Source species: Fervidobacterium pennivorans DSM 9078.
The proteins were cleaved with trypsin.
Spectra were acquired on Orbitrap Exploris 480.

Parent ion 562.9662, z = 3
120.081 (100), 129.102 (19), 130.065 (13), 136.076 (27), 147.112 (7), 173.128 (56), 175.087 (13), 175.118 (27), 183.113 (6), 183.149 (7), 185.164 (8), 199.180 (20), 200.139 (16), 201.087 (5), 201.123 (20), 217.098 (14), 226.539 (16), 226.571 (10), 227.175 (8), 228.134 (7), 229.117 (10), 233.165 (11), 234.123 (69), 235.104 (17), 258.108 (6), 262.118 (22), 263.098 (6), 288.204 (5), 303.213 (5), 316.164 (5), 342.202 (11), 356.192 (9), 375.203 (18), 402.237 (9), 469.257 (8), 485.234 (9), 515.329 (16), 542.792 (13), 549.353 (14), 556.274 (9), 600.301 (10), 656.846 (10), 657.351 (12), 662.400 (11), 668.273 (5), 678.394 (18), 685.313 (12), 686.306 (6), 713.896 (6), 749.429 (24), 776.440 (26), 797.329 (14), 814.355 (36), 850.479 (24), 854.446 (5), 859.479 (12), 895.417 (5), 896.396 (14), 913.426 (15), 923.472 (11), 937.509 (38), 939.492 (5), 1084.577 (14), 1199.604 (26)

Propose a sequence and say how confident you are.
NFLLDFSTAEFVKR, 99%

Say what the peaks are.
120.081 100 F immonium
129.102 19 ?
130.065 13 ?
136.076 27 ?
147.112 7 ?
173.128 56 ?
175.087 13 ?
175.118 27 y1
183.113 6 ?
183.149 7 ?
185.164 8 ?
199.180 20 int(LL-CO)
200.139 16 ?
201.087 5 int(AE)
201.123 20 int(LD-CO)
217.098 14 ?
226.539 16 ?
226.571 10 ?
227.175 8 int(LL)
228.134 7 ?
229.117 10 int(LD)
233.165 11 ?
234.123 69 a2
235.104 17 ?
258.108 6 ?
262.118 22 b2
263.098 6 ?
288.204 5 ?
303.213 5 y2
316.164 5 ?
342.202 11 int(LLD)
356.192 9 ?
375.203 18 b3
402.237 9 ?
469.257 8 y8 2+
485.234 9 ?
515.329 16 ?
542.792 13 y9 2+
549.353 14 y4
556.274 9 ?
600.301 10 y10 2+
656.846 10 y11 2+
657.351 12 y11 2+ M+1
662.400 11 ?
668.273 5 ?
678.394 18 y5
685.313 12 ?
686.306 6 ?
713.896 6 ?
749.429 24 y6
776.440 26 ?
797.329 14 ?
814.355 36 ?
850.479 24 y7
854.446 5 ?
859.479 12 ?
895.417 5 ?
896.396 14 ?
913.426 15 ?
923.472 11 ?
937.509 38 y8
939.492 5 ?
1084.577 14 y9
1199.604 26 y10